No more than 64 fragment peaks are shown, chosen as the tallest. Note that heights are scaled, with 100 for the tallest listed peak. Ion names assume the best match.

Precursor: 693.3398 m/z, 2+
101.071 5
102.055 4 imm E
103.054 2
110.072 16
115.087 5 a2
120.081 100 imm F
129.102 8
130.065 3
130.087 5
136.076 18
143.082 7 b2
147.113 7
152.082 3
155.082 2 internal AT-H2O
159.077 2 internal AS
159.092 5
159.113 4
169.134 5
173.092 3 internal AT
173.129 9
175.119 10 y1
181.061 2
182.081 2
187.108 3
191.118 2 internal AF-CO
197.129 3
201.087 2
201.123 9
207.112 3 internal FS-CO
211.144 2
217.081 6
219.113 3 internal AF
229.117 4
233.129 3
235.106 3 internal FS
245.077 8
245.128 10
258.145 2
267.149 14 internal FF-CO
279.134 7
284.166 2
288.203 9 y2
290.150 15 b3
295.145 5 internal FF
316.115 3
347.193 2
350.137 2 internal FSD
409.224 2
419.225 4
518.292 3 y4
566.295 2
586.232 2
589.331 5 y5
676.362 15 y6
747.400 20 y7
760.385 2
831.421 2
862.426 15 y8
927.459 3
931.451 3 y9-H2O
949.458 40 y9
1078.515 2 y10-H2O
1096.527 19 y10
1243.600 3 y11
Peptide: AAFFSDASATELR - 0.99
Modified residues: none
Elemental formula: C61H92N16O21
Theoretical neutral mass: 1384.6623 Da

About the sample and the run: The sample analysed here came from Drosophila melanogaster. Protease used: trypsin. The instrument in this experiment was Q Exactive; ions were fragmented by HCD.